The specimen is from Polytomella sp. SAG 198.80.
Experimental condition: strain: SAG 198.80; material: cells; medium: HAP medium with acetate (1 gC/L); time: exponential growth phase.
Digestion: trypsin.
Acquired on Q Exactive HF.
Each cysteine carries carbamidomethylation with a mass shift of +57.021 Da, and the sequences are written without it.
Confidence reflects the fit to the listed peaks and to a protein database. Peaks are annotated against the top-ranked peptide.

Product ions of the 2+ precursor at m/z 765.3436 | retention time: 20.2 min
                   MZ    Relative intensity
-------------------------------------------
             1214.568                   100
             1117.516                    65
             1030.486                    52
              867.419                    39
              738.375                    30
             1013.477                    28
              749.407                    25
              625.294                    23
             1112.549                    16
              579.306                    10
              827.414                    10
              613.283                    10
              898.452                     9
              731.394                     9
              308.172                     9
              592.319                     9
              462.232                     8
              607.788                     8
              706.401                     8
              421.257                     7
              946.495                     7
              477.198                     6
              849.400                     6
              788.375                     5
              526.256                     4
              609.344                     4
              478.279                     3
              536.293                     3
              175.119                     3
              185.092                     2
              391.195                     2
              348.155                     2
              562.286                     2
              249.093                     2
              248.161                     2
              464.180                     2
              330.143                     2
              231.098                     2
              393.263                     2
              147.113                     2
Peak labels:
- y10, 1214.568
- y9, 1117.516
- y8, 1030.486
- y7, 867.419
- y6, 738.375
- y5, 625.294
- y4, 462.232
- y10 2+, 607.788
- internal EPSY, 477.198
- y1, 175.119
- internal PS, 185.092
- y3, 391.195
- internal PSY, 348.155
- internal PSY-H2O, 330.143
Possible sequences:
* EGEPSYELYASER (confidence 99%)
Modified residues: none | Calculated mass: 1528.6682 Da | Bonds covered: 9 of 12 | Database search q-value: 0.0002 | Order not fixed by the main ion series: E1-E3, S11-E12